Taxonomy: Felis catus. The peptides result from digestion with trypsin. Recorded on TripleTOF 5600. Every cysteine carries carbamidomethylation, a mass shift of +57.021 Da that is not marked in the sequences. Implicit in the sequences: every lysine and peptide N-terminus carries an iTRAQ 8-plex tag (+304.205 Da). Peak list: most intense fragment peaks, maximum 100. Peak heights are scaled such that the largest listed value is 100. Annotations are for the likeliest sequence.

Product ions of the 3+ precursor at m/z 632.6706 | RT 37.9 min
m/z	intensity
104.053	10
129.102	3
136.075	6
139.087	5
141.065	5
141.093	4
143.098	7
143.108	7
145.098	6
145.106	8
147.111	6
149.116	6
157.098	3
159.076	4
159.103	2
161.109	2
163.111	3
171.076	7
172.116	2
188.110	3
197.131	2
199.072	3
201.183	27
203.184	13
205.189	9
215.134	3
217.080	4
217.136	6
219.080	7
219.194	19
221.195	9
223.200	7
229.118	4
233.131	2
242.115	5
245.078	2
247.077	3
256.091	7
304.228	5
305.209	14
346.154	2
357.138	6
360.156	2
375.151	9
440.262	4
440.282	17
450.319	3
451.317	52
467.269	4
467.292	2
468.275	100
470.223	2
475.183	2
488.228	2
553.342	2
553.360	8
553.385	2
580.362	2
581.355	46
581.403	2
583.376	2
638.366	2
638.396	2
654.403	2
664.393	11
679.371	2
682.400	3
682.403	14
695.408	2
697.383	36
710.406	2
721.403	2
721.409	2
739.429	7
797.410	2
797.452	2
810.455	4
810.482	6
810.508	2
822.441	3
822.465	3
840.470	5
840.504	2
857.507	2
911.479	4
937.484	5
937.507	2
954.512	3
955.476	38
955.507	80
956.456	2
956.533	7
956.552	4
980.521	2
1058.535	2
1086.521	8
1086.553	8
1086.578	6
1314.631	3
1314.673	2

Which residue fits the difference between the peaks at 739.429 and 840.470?
The spacing of 101.041 matches threonine (T), whose residue mass is 101.048.

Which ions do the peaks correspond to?
451.32,y1+ +K
697.38,y3+ +DM
810.48,y4+ +L
468.28,b1+ +Y
581.36,b2+ +I
682.40,b3+ +T
739.43,b4+ +G
840.47,b5+ +T
955.51,b6+ +D
1086.55,b7+ +M
1314.67,b9+ +LD
679.37,y3-H2O+
664.39,b3-H2O+
721.41,b4-H2O+
822.47,b5-H2O+
937.48,b6-H2O+
440.28,a1+
553.36,a2+
654.40,a3+
141.07,internal TG-H2O
159.08,internal TG
199.07,internal TD-H2O
217.08,internal TD
229.12,internal LD
360.16,internal DML
375.15,internal TGTD
475.18,internal DMLD
104.05,imm. M
136.08,imm. Y

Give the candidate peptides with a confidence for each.
YITGTDMLDMK
Confidence: 99%
Other contenders: none in contention

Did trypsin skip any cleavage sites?
There are none.

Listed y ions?
y1, y3 and y4.